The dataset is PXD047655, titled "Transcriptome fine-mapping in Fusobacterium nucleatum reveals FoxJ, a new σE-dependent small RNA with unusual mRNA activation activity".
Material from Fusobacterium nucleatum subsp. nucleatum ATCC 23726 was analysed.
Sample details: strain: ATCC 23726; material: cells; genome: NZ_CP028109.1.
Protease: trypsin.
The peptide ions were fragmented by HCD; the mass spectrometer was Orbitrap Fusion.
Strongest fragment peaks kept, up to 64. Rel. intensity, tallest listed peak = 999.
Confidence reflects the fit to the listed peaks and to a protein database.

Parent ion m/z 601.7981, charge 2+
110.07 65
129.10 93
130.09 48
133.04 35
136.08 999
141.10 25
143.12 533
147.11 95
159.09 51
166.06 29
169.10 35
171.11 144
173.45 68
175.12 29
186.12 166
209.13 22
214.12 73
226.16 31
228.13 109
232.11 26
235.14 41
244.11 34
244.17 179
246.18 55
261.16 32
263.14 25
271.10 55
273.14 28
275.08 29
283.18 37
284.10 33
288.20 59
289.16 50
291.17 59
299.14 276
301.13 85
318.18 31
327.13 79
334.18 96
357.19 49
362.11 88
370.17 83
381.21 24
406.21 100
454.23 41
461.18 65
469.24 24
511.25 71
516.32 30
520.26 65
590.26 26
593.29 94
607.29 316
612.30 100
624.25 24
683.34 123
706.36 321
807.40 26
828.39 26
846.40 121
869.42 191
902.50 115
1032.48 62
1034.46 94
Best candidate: GIYYVSNC(cam)VK, probability 99%
Calculated mass: 1201.5801 Da
Precursor mass error: +1.2 ppm
Intensity explained: 63%
Bond coverage: 8 of 9
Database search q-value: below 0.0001
Protein match: Peptidase, U32 family (yegQ, D5RCV1)
Location: 257-266
Organism: Fusobacterium nucleatum
Neutral mass: 1201.582 Da
Order not shown by the fragments: G1-I2
What each peak is: {"129.10": "y(1)-H2O", "130.09": "y(1)-NH3", "133.04": "imm. C(cam)", "136.08": "imm. Y", "143.12": "a(2)", "147.11": "y(1)", "171.11": "b(2)", "235.14": "internal YV-CO", "246.18": "y(2)", "263.14": "internal YV", "275.08": "internal NC(cam)", "299.14": "internal YY-CO", "327.13": "internal YY", "334.18": "b(3)", "362.11": "internal SNC(cam)", "406.21": "y(3)", "461.18": "internal VSNC(cam)", "520.26": "y(4)", "590.26": "y(5)-NH3", "607.29": "y(5)", "683.34": "b(6)", "706.36": "y(6)", "869.42": "y(7)", "1032.48": "y(8)"}